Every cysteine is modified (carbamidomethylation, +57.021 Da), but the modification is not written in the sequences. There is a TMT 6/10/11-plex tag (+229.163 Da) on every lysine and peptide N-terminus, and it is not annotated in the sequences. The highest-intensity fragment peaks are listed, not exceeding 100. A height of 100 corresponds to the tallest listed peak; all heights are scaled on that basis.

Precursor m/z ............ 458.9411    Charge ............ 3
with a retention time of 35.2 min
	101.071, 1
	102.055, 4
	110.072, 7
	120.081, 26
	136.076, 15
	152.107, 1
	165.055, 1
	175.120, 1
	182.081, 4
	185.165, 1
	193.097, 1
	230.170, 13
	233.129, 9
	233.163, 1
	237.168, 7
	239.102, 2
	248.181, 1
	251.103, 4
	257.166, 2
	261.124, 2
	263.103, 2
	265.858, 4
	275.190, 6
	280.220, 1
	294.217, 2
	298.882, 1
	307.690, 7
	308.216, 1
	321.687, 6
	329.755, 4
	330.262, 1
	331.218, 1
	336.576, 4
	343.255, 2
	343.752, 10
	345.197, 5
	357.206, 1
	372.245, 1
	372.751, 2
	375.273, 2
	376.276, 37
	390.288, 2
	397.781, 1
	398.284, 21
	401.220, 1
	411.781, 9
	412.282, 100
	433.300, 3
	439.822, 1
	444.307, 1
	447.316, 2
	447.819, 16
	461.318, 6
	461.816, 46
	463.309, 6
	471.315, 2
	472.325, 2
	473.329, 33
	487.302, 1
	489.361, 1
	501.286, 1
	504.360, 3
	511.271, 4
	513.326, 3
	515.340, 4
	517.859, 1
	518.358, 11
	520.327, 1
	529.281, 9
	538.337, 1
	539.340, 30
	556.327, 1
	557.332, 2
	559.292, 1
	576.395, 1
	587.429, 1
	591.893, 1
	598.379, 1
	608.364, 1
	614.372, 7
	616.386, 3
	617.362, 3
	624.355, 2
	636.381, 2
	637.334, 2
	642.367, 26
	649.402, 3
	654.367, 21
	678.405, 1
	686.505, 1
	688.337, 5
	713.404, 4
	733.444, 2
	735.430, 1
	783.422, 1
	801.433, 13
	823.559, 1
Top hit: DPSLPYPK
Reliability: 0.99
Could also be: none in contention
Chemical formula: C59[13C]8H105N11[15N]2O17
Monoisotopic mass: 1373.7960 Da
Backbone bonds with an ion: 5 of 7
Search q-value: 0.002
Neutral mass: 1373.801 Da
Residues whose order the peaks leave open: P2-S3, P5-Y6
Peak annotations:
376.28 y1 +K
473.33 y2 +P
237.17 y2++
733.44 y4 +PY
345.20 b1 +D
529.28 b3 +PS
642.37 b4 +L
511.27 b3-H2O
624.36 b4-H2O
501.29 a3
614.37 a4
136.08 imm. Y
230.17 cleaved tag

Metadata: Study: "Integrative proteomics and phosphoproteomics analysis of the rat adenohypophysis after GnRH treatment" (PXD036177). Organism: Rattus norvegicus. Sample details: material: adenohypophysis; multiplexed conditions: negative control and GnRH (gonadorelin) treated. Digested with trypsin. Instrument: Q Exactive HF (fragmentation by HCD).